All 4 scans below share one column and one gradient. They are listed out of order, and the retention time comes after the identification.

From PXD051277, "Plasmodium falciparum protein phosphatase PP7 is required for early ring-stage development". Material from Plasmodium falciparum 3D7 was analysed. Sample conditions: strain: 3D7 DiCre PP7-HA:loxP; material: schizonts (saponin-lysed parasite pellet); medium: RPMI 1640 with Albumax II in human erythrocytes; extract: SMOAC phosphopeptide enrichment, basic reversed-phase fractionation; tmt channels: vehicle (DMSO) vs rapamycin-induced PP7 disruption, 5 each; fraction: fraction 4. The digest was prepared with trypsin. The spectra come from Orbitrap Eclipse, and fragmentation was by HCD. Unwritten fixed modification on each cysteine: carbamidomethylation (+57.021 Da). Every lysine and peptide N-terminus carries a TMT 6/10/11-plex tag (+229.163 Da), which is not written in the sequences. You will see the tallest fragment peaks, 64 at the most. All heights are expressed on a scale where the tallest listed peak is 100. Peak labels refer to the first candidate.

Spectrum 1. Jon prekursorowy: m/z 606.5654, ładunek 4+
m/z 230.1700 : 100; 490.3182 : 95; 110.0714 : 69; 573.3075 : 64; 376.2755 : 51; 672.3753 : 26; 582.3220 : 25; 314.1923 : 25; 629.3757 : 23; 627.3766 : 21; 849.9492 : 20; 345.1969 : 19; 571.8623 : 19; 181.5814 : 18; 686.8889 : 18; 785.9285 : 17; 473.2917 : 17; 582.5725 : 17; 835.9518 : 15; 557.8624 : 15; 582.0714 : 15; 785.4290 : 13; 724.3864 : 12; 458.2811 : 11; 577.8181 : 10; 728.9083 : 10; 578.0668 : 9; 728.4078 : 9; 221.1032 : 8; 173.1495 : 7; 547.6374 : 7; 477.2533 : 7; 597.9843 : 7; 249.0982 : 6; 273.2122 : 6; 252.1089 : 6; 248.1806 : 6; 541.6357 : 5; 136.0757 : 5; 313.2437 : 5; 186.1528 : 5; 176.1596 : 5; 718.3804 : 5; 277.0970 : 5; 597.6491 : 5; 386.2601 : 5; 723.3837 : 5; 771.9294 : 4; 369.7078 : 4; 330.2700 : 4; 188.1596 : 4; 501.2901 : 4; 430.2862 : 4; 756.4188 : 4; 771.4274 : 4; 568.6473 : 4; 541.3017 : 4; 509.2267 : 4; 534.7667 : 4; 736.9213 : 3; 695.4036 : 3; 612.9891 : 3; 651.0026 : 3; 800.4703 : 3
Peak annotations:
ion	m/z
y1	376.2755
y2	490.3182
y3	627.3766
y3++	314.1923
y4	756.4188
b1	345.1969
b2	458.2811
b3	573.3075
b4	672.3753
b6++	571.8623
b7++	629.3757
b8++	686.8889
y2-NH3	473.2917
y4-H2O++	369.7078
y6-H3PO4++	477.2533
y7-H3PO4++	534.7667
b9-H3PO4++	728.4078
b10-H3PO4++	785.4290
b11-H3PO4++	849.9492
a2	430.2862
p-H3PO4++++	582.0714
internal HN	252.1089
H immonium	110.0714
intact tag	230.1700
p-H3PO4++++ 13C	582.3220
p-H3PO4++++ 13C2	582.5725
b9-H3PO4++ 13C	728.9083
b10-H3PO4++ 13C	785.9285
Putative peptide: DIDVIKDDT[Phospho]NEHNK (confidence 99%)
tR = 65.2 min

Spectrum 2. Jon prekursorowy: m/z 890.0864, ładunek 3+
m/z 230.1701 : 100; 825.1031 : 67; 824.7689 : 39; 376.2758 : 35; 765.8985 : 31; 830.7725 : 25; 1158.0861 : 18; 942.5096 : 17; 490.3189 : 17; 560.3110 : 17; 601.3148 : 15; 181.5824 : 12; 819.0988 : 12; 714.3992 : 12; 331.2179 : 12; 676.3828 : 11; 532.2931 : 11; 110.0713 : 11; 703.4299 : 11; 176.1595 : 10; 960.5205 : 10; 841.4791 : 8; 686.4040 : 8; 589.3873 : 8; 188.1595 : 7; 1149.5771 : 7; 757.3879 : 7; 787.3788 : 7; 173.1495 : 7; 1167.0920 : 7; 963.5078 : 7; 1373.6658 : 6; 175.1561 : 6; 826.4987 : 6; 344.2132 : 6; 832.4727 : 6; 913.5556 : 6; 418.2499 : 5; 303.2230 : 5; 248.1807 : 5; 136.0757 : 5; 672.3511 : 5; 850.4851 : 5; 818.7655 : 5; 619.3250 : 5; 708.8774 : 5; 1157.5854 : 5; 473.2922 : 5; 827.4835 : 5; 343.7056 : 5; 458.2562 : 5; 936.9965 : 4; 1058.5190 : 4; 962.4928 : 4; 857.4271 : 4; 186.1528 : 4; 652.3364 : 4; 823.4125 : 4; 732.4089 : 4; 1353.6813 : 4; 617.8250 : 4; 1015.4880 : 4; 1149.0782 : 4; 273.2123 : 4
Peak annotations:
ion	m/z
y1	376.2758
y2	490.3189
y3	589.3873
y4	703.4299
y5	832.4727
y6	963.5078
y7++	560.3110
y8++	617.8250
b1	331.2179
b2	418.2499
b3	532.2931
y2-NH3	473.2922
y4-NH3	686.4040
y4-NH3++	343.7056
y9-H3PO4++	652.3364
y10-H3PO4++	708.8774
y11-H3PO4++	765.8985
y12-H3PO4++	823.4125
b4-H3PO4	601.3148
b5-H3PO4	714.3992
b6-H3PO4	827.4835
b7-H3PO4	942.5096
a1	303.2230
p-H3PO4+++	857.4271
intact tag	230.1701
Putative peptide: TSNS[Phospho]LLDNLS[Phospho]DRMENVNK (confidence 99%)
tR = 102.8 min

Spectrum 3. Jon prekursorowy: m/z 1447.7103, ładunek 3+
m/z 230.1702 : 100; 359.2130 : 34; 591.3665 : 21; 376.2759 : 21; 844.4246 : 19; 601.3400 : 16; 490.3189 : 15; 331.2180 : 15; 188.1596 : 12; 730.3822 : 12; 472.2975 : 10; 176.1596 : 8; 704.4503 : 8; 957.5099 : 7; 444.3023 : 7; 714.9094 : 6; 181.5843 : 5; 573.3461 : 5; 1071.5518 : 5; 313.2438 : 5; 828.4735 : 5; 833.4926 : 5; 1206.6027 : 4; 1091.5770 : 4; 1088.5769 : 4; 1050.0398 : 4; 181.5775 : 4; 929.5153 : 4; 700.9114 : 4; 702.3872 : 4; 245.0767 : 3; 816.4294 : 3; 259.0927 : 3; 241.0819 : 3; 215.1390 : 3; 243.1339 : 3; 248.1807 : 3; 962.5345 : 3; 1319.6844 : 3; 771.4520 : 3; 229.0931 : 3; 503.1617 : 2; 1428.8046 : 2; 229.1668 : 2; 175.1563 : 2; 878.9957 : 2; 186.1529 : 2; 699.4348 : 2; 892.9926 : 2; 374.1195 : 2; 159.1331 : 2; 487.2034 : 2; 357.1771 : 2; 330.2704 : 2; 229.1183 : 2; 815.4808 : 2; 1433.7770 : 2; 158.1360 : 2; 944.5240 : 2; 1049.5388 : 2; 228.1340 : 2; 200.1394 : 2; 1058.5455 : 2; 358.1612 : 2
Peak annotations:
ion	m/z
y1	376.2759
y2	490.3189
y3	591.3665
y4	704.4503
y5	833.4926
y6	962.5345
y7	1091.5770
y8	1206.6027
y9	1319.6844
b1	359.2130
b2	472.2975
b3	601.3400
b4	730.3822
b5	844.4246
b6	957.5099
b7	1071.5518
b8	1428.8046
b8++	714.9094
b9++	771.4520
b10++	828.4735
b11++	892.9926
y5-H2O	815.4808
y6-H2O	944.5240
b14-H3PO4++	1049.5388
a1	331.2180
a2	444.3023
a3	573.3461
a4	702.3872
a5	816.4294
a6	929.5153
internal NI-CO	200.1394
internal IT	215.1390
internal NI	228.1340
internal NN	229.0931
internal LD	229.1183
internal EE-H2O	241.0819
internal IE	243.1339
internal DE	245.0767
internal EE	259.0927
internal ENI	357.1771
internal LDE	358.1612
internal DEE	374.1195
internal LDEE	487.2034
internal DEEE	503.1617
internal NINK	699.4348
intact tag	230.1702
b14-H3PO4++ 13C	1050.0398
Putative peptide: EIEENINKLNEES[Phospho]DENNNLEILDEEEITNK (confidence 99%)
tR = 121.8 min

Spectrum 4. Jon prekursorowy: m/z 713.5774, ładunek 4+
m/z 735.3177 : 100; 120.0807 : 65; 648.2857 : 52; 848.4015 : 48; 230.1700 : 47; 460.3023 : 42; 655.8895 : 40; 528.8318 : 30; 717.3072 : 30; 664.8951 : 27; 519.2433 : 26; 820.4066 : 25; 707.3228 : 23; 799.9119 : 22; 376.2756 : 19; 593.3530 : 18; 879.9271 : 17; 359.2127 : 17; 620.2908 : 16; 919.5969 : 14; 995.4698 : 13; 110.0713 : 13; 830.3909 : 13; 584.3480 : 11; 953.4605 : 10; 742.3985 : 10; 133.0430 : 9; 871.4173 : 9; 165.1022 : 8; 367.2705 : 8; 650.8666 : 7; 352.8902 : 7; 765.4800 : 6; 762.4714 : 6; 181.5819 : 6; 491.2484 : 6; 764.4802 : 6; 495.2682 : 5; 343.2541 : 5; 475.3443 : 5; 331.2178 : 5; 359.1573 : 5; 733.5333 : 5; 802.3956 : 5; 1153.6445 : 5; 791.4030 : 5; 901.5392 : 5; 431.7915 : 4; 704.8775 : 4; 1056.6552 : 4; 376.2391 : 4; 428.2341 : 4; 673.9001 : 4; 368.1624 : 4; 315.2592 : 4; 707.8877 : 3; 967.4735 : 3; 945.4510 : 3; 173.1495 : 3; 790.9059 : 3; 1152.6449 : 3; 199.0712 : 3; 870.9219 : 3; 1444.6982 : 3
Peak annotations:
ion	m/z
y1	376.2756
y2	733.5333
y2++	367.2705
y3++	431.7915
y4	919.5969
y4++	460.3023
y5	1056.6552
y5++	528.8318
y5+++	352.8902
y6++	593.3530
y7++	650.8666
y8++	707.8877
b1	359.2127
b2	519.2433
b3	648.2857
b4	735.3177
b5	848.4015
b6	995.4698
y6-H2O++	584.3480
y9-H3PO4++	742.3985
y10-H3PO4++	799.9119
y11-H3PO4++	879.9271
y12-H3PO4++	953.4605
b4-H2O	717.3072
b5-H2O	830.3909
a1	331.2178
a2	491.2484
a3	620.2908
a4	707.3228
a5	820.4066
a6	967.4735
H immonium	110.0713
F immonium	120.0807
C(cam) immonium	133.0430
intact tag	230.1700
Putative peptide: ECESIFCDS[Phospho]NDEHGEKK (confidence 99%)
tR = 69.1 min